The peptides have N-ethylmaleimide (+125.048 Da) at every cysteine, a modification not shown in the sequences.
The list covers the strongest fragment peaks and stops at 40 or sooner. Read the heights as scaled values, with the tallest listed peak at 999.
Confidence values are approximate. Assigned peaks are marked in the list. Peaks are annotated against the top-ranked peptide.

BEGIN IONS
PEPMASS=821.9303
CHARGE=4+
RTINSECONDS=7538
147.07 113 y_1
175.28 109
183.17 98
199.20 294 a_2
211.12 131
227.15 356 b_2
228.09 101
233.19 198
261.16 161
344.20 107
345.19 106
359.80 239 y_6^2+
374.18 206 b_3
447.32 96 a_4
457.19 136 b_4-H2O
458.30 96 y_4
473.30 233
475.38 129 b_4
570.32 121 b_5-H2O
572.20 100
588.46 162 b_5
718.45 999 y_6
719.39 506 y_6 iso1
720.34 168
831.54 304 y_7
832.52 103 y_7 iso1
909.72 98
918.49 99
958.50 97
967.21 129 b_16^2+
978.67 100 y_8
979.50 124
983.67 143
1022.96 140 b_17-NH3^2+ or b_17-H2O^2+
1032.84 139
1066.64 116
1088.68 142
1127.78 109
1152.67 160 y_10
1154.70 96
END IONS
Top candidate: LLFTLLSEEEYHLTENEASSFIPYLVVK
ID confidence: fairly confident, 90%
Share of listed intensity explained: 62%; Organism: Homo sapiens; Neutral mass: 3283.692 Da

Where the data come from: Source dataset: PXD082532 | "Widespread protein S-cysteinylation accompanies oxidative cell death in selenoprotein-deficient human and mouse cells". Organisms in this study: Homo sapiens and Mus musculus. Conditions of this sample: extract: in-gel tryptic digest. Enzyme used for proteolysis: trypsin. Acquired on Orbitrap Fusion Lumos with HCD. Fragment tolerance: 0.5 m/z.